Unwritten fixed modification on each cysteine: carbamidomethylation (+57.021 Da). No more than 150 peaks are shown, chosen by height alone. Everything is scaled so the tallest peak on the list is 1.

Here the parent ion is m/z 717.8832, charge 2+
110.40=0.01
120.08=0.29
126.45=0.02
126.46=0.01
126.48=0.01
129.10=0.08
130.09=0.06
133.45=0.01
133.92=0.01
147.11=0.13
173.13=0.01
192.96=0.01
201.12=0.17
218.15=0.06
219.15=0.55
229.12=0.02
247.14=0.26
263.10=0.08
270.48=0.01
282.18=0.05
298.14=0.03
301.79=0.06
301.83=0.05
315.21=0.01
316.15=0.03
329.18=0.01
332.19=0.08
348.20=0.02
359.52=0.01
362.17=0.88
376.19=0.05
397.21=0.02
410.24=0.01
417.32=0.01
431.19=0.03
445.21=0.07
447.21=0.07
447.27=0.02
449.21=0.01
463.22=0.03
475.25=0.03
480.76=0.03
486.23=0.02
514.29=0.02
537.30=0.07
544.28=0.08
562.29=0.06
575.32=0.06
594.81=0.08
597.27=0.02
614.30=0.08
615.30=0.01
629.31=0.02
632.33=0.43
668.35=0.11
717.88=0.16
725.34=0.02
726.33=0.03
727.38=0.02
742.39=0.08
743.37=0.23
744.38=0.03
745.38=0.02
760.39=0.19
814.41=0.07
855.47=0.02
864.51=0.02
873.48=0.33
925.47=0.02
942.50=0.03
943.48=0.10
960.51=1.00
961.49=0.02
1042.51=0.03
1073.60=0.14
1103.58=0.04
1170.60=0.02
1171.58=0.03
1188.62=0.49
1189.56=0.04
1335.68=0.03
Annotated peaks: y1 147.11 | y2 218.15 | y3 332.19 | y4 447.21 | y5 575.32 | y6 632.33 | y7 760.39 | y8 873.48 | y9 960.51 | y9²⁺ 480.76 | y10 1073.60 | y10²⁺ 537.30 | y11 1188.62 | y11²⁺ 594.81 | y12 1335.68 | y12²⁺ 668.35 | b2 247.14 | b3 362.17 | b4 475.25 | b5 562.29 | b10 1103.58 | y1-H2O 129.10 | y1-NH3 130.09 | y2-NH3 201.12 | y7-H2O 742.39 | y7-NH3 743.37 | y8-H2O 855.47 | y9-H2O 942.50 | y9-NH3 943.48 | y11-H2O 1170.60 | y11-NH3 1171.58 | b5-H2O 544.28 | a2 219.15 | p²⁺ 717.88 | int DI 229.12 | int FD 263.10 | int DIS-H2O 298.14 | int DIS 316.15 | int SLQ 329.18 | int FDI 376.19 | int FDIS 463.22 | F immonium 120.08
Best hit: VFDISLQGKDNAK (0.99)
Modifications: none | Precursor error: +0.3 ppm | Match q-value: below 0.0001 | Protein match: Linoleate diol synthase (SMACR_09193, A0A8S9A3N1) | Protein positions: 821-833 | Neutral mass: 1433.752 Da

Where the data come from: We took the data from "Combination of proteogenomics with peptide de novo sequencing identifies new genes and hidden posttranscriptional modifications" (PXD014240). The sample is from Sordaria macrospora. Recorded for this sample: strain: R19027 (wild type); genotype: wild type; genome: PRJNA391581; material: mycelium; time: 7 days; medium: BMM liquid medium; method: trypsin digestion, pH 8. The proteins had been digested by trypsin.